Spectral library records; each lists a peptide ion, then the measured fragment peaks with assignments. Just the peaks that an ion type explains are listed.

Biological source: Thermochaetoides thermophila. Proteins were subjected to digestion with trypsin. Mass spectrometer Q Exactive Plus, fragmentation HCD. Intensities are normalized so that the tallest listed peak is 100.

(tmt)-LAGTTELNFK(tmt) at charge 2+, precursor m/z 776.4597
(120.080 7) Imm-F|(230.170 100) intact tag|(315.258 27) a1|(343.253 52) b1|(376.275 39) y1|
(386.296 6) a2|(414.290 29) b2|(471.312 14) b3|(523.343 27) y2|(544.363 5) a4|
(572.363 14) b4|(620.357 4) y3-NH3|(637.386 25) y3|(673.409 10) b5|(750.470 24) y4|
(767.453 27) precursor-H2O++|(767.952 33) precursor-NH3++|(774.453 6) a6|(784.435 4) b6-H2O|(802.450 39) b6|
(879.513 15) y5|(887.538 3) a7|(915.534 19) b7|(980.561 21) y6|(1001.580 3) a8|
(1029.576 27) b8|(1081.607 10) y7|(1138.628 35) y8|(1176.643 12) b9|(1192.644 4) y9-NH3|
(1209.666 48) y9
Reliability: very strong, 99%

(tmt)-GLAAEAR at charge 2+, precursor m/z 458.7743
(102.055 4) Imm-E|(112.087 8) Imm-R-NH3|(158.093 20) y1-NH3|(175.119 52) y1|(229.130 14) y2-NH3|
(230.170 35) intact tag|(246.156 100) y2|(287.192 10) b1|(372.281 7) a2|(400.276 17) b2|
(443.318 4) a3|(446.235 4) y4|(449.770 4) precursor-H2O++|(471.313 38) b3|(514.356 10) a4|
(517.274 10) y5|(542.351 61) b4|(630.358 7) y6|(643.399 27) a5|(671.394 100) b5|
(714.437 4) a6|(742.438 14) b6
Reliability: very strong, 99%

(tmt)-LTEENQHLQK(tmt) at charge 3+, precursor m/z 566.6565
(110.071 67) Imm-H|(230.170 33) intact tag|(251.150 6) int. HL|(315.259 6) a1|(343.253 15) b1|
(376.275 39) y1|(377.742 27) y4++|(444.301 9) b2|(486.324 6) y2-H2O|(487.307 14) y2-NH3|
(504.334 100) y2|(532.764 10) b7-NH3++|(541.277 38) b7++|(560.652 9) precursor-H2O+++|(560.983 44) precursor-NH3+++|
(573.344 25) b3|(597.818 14) b8++|(617.417 94) y3|(661.848 7) b9++|(678.358 7) y9++|
(702.387 31) b4|(754.477 25) y4|(816.430 40) b5|(916.493 20) a6|(944.488 92) b6
Reliability: very strong, 99%